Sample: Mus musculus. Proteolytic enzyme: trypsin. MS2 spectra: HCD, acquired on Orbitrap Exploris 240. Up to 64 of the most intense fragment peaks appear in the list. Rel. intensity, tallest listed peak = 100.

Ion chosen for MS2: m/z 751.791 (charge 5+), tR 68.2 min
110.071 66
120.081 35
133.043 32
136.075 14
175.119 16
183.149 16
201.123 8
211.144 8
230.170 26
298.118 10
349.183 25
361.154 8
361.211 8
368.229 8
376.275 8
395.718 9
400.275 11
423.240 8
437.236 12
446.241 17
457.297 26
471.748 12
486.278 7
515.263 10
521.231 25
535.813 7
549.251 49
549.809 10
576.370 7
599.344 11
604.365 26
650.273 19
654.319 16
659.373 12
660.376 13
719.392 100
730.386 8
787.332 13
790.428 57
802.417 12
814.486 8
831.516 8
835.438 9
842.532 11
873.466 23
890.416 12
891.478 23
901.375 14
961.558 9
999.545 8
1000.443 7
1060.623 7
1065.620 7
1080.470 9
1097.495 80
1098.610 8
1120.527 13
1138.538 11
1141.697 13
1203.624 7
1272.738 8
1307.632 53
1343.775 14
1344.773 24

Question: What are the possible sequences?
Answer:
  [TMT6plex]-GLGFDATC[Carbamidomethyl]SLVVLDK[TMT6plex]EFHPLPVNHEGDSSR: 99%

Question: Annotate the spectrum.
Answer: 110.07 (imm. H), 120.08 (imm. F), 133.04 (imm. C(cam)), 175.12 (y1+), 183.15 (int(PL-CO)), 201.12 (int(SL)), 211.14 (int(PL)), 230.17 (intact tag), 349.18 (y3+), 361.15 (int(C[Carbamidomethyl]SL)), 400.28 (b2+), 457.30 (b3+), 521.23 (y5+), 549.25 (y10++), 576.37 (a4+), 604.37 (b4+), 650.27 (y6+), 654.32 (y12++), 719.39 (b5+), 787.33 (y7+), 790.43 (b6+), 802.42 (y19+++), 835.44 (y20+++), 873.47 (b7-H2O+), 891.48 (b7+), 901.38 (y8+), 1000.44 (y9+), 1080.47 (y10-NH3+), 1097.50 (y10+), 1120.53 (b9-H2O+), 1138.54 (b9+), 1307.63 (y12+)

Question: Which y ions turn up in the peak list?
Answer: y1, y3, y5, y6, y7, y8, y9, y10, y12, y19 and y20.